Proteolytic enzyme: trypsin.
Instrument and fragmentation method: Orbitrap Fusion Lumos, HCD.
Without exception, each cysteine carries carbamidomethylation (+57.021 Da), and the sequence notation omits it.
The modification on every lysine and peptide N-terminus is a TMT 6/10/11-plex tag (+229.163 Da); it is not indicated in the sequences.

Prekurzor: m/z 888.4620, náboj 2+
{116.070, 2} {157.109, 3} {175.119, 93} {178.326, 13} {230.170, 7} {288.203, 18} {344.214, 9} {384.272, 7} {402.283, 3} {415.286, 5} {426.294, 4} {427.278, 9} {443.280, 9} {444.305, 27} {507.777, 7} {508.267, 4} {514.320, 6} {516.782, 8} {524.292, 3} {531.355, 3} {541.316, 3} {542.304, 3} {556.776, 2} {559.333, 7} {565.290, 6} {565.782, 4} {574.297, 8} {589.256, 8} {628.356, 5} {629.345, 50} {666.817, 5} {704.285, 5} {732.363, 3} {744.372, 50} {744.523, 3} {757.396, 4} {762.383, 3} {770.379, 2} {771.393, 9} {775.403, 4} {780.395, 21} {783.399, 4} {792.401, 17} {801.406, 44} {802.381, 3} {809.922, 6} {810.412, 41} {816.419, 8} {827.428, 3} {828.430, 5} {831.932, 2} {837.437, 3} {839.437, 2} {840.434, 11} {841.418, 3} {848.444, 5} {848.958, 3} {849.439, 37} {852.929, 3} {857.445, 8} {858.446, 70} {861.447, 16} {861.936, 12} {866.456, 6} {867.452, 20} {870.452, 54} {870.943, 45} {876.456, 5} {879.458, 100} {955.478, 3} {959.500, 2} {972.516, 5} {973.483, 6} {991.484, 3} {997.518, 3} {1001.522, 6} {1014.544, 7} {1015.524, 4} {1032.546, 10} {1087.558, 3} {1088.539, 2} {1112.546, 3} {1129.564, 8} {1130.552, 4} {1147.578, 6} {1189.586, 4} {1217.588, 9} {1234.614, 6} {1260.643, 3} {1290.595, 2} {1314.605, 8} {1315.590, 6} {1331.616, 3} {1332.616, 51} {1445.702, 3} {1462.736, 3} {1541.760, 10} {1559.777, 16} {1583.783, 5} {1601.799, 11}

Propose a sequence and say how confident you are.
NVADDTRSEDLRR
Probability correct: 0.99
Also possible: -

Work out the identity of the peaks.
157.109 is y1-H2O | 175.119 is y1 | 230.170 is whole tag | 344.214 is b1 | 415.286 is a2 | 426.294 is y3-H2O | 427.278 is y3-NH3 | 443.280 is b2 | 444.305 is y3 | 507.777 is y8-H2O²⁺ | 508.267 is y8-NH3²⁺ | 514.320 is b3 | 516.782 is y8²⁺ | 541.316 is y4-H2O | 542.304 is y4-NH3 | 559.333 is y4 | 565.290 is y9-H2O²⁺ | 565.782 is y9-NH3²⁺ | 574.297 is y9²⁺ | 629.345 is b4 | 666.817 is b10²⁺ | 744.372 is b5 | 757.396 is y6-H2O | 775.403 is y6 | 792.401 is b12-H2O²⁺ | 801.406 is b12²⁺ | 879.458 is parent-H2O²⁺ | 1001.522 is b7 | 1014.544 is y8-H2O | 1015.524 is y8-NH3 | 1032.546 is y8 | 1088.539 is b8 | 1129.564 is y9-H2O | 1130.552 is y9-NH3 | 1147.578 is y9 | 1217.588 is b9 | 1314.605 is b10-H2O | 1315.590 is b10-NH3 | 1332.616 is b10 | 1445.702 is b11 | 1583.783 is b12-H2O | 1601.799 is b12

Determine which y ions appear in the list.
y1, y3, y4, y6, y8 and y9.

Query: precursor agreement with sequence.
The error is -1.7 ppm, given a calculated m/z of 888.4635.

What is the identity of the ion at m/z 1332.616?
The annotation at m/z 1332.616 is b10, which stands for the first 10 residues (NVADDTRSED), charge 1+.

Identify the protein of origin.
Serine/arginine-rich splicing factor 10 (SRSF10, O75494), residues 16 to 28.